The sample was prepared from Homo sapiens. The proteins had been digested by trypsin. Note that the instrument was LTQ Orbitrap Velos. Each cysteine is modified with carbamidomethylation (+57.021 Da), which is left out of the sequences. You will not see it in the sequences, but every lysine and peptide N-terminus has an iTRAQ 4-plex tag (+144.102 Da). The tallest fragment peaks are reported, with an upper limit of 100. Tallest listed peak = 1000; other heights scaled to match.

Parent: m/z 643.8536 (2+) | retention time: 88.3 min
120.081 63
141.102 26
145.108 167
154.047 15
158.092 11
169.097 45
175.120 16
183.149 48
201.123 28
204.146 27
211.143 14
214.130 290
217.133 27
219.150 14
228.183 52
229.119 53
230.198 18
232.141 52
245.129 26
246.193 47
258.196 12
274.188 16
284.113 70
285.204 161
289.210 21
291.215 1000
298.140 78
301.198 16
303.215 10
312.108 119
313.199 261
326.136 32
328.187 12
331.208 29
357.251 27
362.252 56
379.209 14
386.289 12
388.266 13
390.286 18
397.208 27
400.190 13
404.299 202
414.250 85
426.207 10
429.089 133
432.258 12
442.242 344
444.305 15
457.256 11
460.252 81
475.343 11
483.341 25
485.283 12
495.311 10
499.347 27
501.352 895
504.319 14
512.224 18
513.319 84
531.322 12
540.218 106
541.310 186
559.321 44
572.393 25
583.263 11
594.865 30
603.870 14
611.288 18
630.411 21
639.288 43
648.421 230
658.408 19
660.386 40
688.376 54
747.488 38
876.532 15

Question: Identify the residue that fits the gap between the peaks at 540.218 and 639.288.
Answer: Measured gap 99.070 versus residue mass 99.068: a match to valine (V).

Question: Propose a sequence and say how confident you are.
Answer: S(+79.97)VEVFPLK - firm

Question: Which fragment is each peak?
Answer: 120.08 is immonium F | 145.11 is intact tag | 183.15 is internal PL-CO | 201.12 is internal VE-CO | 211.14 is internal PL | 217.13 is internal FP-CO | 229.12 is internal VE | 245.13 is internal FP | 274.19 is y1-NH3 | 284.11 is a1 | 291.22 is y1 | 312.11 is b1 | 313.20 is b2-H3PO4 | 328.19 is internal VEV | 386.29 is y2-H2O | 404.30 is y2 | 442.24 is b3-H3PO4 | 483.34 is y3-H2O | 501.35 is y3 | 512.22 is a3 | 540.22 is b3 | 541.31 is b4-H3PO4 | 594.87 is prec-H3PO4++ | 611.29 is a4 | 630.41 is y4-H2O | 639.29 is b4 | 648.42 is y4 | 688.38 is b5-H3PO4 | 747.49 is y5 | 876.53 is y6

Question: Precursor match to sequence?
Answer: Referenced to the computed m/z of 643.8536, the error is 0.0 ppm.

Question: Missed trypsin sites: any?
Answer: None were missed.

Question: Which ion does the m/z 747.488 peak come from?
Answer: The peak at m/z 747.488 is y5: the last 5 residues (VFPLK), charge 1+.